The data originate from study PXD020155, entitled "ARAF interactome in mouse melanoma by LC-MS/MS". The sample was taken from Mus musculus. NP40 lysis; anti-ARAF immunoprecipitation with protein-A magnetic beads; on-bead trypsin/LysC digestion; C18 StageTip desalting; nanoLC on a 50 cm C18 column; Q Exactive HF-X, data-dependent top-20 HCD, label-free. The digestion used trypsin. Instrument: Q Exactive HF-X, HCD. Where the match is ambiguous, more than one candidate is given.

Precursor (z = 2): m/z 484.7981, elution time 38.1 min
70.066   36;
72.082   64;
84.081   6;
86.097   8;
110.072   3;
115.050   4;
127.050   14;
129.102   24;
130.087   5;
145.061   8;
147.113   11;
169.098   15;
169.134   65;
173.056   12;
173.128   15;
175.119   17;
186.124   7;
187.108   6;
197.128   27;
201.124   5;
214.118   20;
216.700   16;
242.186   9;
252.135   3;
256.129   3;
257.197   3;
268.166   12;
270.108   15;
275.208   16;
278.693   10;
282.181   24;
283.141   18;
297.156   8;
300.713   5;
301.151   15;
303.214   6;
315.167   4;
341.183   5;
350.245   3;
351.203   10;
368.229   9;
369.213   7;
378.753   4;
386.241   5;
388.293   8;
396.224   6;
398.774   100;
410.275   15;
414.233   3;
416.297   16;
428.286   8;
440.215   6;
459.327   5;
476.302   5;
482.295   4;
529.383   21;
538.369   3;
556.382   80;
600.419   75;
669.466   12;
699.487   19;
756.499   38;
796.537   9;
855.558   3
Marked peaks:
- imm. P, 70.066
- imm. V, 72.082
- imm. K-17, 84.081
- imm. L/I, 86.097
- a2, 145.061
- PV-28 internal, 169.134
- b2, 173.056
- y1, 175.119
- PV internal, 197.128
- LK internal, 242.186
- PVA internal, 268.166
- b3, 270.108
- y5(2+), 300.713
- y2, 303.214
- y6(2+), 350.245
- y7(2+), 398.774
- y3, 416.297
- b5, 440.215
- y4, 529.383
- y5, 600.419
- y6, 699.487
- y7, 796.537
Match: GDPVAILKR (99%)
Modifications: none
Chemical formula: C43H77N13O12
Error: +0.2 ppm
Explained intensity: 53%
Bond coverage: 7 of 8
Residues the ladder does not order: G1-D2
Likely co-fragmented peptide: GGVSLPALKK, charge 2, m/z 485.31; its peaks: b2 115.050, y1 147.113, b3 214.118, y2 275.208, b4 301.151, y3 388.293, b5 414.233, y4 459.327, y5 556.382, y6 669.466, y7 756.499